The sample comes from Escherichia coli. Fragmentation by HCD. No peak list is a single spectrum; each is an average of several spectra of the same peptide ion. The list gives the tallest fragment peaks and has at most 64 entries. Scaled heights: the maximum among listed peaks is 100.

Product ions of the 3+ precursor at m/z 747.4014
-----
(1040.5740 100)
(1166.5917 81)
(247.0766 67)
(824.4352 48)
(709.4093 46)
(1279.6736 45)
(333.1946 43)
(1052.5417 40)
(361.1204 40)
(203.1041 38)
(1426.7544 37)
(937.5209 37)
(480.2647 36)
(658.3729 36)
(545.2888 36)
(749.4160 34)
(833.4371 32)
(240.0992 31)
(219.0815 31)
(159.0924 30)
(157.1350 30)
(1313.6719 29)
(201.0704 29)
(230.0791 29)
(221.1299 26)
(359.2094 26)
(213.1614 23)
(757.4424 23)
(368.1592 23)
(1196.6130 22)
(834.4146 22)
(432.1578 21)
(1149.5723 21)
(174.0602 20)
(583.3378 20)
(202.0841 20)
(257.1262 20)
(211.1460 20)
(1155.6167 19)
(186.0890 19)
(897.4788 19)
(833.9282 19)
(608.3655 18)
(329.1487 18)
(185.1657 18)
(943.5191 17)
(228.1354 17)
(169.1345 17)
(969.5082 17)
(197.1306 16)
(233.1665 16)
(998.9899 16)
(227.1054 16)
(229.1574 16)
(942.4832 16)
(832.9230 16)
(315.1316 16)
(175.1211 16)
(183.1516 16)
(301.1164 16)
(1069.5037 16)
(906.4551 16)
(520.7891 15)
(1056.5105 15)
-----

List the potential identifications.
GEMIIAKALGTDPWVIWPSR - firm, 99%

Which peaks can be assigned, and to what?
y8 = 1040.5740 | b13-H2O = 1279.6736 | y12 = 1426.7544 | y5 = 658.3729 | y4 = 545.2888 | y13++ = 749.4160 | immonium W = 159.0924 | y11 = 1313.6719 | y3 = 359.2094 | y6 = 757.4424 | y9 = 1155.6167 | y7 = 943.5191 | y1 = 175.1211 | y8++ = 520.7891